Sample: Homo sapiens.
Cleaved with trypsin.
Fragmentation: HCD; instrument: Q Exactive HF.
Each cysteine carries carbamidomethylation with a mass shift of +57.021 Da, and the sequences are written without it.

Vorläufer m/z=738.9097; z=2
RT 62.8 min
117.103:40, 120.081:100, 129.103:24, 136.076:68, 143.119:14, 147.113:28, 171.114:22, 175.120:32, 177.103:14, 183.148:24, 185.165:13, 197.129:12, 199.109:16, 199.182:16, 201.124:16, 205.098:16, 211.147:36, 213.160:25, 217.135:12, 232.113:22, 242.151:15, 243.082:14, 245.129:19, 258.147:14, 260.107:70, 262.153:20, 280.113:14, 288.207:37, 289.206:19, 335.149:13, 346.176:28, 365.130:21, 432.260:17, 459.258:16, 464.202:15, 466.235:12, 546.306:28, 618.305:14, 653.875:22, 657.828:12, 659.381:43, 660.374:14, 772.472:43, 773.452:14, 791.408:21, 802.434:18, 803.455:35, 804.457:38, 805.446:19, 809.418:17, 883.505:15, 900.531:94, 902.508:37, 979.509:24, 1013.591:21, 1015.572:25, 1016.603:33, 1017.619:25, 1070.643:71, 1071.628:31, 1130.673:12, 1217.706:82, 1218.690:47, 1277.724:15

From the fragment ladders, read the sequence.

Neutral precursor mass: 1475.805 Da, from m/z 738.9097 at charge 2+.

y series, read from the C-terminus, beginning at water plus a proton (19.018):
y1 175.120: +156.102 = R
y2 262.153: +87.033 = S
y4 432.260: +170.107 = a gap that fits A + V, or G + L/I (order open)
y5 546.306: +114.046 = N
y6 659.381: +113.075 = L/I
y7 772.472: +113.091 = L/I
y8 900.531: +128.059 = Q
y10 1070.643: +170.112 = a gap that fits A + V, or G + L/I (order open)
y11 1217.706: +147.063 = F
From: last y ion; to: whole peptide (MH+); difference: 259.11 = a gap that fits C(+57.02) + V, or M + Q (order open)

The b ions, taken from the N-terminus, build up from a proton (1.007):
b2 260.107: +259.100 = a gap that fits C(+57.02) + V, or M + Q (order open)
b4 464.202: +204.095 = a gap that fits F + G (order open)

The complement of y 1070.643 lies 57.03 from b 464.202: G
The complement of y 900.531 lies 113.09 from b 464.202: L/I

Result: (259.100 Da)FGLQLLN(170.107 Da)SR, incomplete where a mass is shown. L = Leu or Ile.

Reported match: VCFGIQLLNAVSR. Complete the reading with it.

The gap of 259.100 is VC(cam), calculated 259.099.
The gap of 170.107 is AV, calculated 170.106.
Calculated mass 1475.792 Da; observed 1475.805 Da.

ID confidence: 0.99
Fragment annotation: 120.081 [imm F]; 175.120 [y1]; 232.113 [a2]; 245.129 [y2-NH3]; 258.147 [int(AVS)]; 260.107 [b2]; 262.153 [y2]; 365.130 [int(CFG)]; 432.260 [y4]; 464.202 [b4]; 546.306 [y5]; 659.381 [y6]; 772.472 [y7]; 883.505 [y8-NH3]; 900.531 [y8]; 1070.643 [y10]; 1217.706 [y11]